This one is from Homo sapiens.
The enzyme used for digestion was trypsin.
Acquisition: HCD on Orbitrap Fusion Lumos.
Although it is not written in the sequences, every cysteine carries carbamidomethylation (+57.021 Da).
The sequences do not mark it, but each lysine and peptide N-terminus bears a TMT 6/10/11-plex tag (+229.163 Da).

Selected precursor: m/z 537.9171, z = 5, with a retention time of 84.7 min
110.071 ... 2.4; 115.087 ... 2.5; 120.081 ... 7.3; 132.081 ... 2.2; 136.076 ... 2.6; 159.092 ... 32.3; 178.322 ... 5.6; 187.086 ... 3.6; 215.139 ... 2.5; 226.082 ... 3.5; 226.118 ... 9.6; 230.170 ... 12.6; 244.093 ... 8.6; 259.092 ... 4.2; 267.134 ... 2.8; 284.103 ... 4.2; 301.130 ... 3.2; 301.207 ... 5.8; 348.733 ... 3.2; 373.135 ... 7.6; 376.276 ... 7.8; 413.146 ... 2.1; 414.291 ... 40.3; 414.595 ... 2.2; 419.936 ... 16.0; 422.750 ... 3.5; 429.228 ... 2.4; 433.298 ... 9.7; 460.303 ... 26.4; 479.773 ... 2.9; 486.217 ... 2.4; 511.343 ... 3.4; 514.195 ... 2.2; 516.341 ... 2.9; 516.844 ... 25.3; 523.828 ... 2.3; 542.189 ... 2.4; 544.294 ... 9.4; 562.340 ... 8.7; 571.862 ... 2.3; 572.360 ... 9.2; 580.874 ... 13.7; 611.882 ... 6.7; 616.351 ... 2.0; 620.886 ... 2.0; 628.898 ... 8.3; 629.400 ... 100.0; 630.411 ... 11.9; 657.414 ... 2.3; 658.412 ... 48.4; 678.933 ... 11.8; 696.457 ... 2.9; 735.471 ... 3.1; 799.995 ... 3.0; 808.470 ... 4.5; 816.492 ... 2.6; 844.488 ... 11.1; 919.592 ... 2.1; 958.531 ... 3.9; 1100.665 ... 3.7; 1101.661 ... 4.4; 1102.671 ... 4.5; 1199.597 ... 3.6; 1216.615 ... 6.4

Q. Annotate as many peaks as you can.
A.
ion	m/z
y1	376.276
y2	433.298
y3	562.340
y4	919.592
y4(2+)	460.303
y5(2+)	516.844
y6(2+)	580.874
y7(2+)	629.400
y7(3+)	419.936
y8(2+)	678.933
y9(2+)	735.471
y10(2+)	799.995
b1	301.207
b2	414.291
b3	511.343
b4	658.412
b5	844.488
b6	958.531
b8	1216.615
y6-H2O(2+)	571.862
y6-NH3(2+)	572.360
y7-NH3(2+)	620.886
b8-NH3	1199.597
a5	816.492
internal-NE-H2O	226.082
internal-PQ	226.118
internal-NE	244.093
internal-EE	259.092
internal-WN	301.130
internal-NEE	373.135
internal-NEEI	486.217
internal-LPFW	544.294
internal-IKEG	657.414
internal-PQIK	696.457
imm(F)	120.081
imm(W)	159.092
tag ion	230.170

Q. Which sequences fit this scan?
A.
* ALPFWNEEIVPQIKEGK: very strong, 99%

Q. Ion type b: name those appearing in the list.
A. b1, b2, b3, b4, b5, b6 and b8.